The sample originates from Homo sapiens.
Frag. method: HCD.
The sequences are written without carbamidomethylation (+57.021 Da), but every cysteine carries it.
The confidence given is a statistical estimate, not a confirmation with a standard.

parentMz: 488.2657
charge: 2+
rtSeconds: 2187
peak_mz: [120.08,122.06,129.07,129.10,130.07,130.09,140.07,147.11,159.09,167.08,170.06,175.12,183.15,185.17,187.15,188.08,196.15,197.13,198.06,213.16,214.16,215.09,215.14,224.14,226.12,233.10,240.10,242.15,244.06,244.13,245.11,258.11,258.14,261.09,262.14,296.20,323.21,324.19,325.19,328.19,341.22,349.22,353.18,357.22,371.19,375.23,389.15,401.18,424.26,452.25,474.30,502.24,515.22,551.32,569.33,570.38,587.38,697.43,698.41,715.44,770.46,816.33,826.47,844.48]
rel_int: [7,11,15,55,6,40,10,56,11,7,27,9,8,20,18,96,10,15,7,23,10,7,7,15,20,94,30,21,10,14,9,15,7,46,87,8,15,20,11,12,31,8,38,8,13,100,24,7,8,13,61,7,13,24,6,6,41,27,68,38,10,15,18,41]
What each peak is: 147.11 -> y1 +K; 262.14 -> y2 +D; 375.23 -> y3 +L; 474.30 -> y4 +V; 587.38 -> y5 +L; 715.44 -> y6 +Q; 844.48 -> y7 +E; 261.09 -> b2 +ME; 389.15 -> b3 +Q; 502.24 -> b4 +L; 129.10 -> y1-18; 130.09 -> y1-17; 244.13 -> y2-18; 245.11 -> y2-17; 357.22 -> y3-18; 697.43 -> y6-18; 698.41 -> y6-17; 349.22 -> y6-18(2+); 826.47 -> y7-18; 233.10 -> a2; 185.17 -> int(LV-28); 213.16 -> int(LV); 214.16 -> int(QL-28); 240.10 -> int(EQ-18); 242.15 -> int(QL); 258.11 -> int(EQ); 328.19 -> int(VLD); 341.22 -> int(QLV); 353.18 -> int(EQL-18); 371.19 -> int(EQL)
Ranking:
1) MEQLVLDK: 0.99
Formula: C42H74N10O14S | Calculated monoisotopic mass: 974.5107 Da | Precursor mass error: +6.3 ppm | Explained intensity: 69% | Bonds covered: 7 of 7 | Neutral mass: 974.517 Da | Residues the ladder does not order: none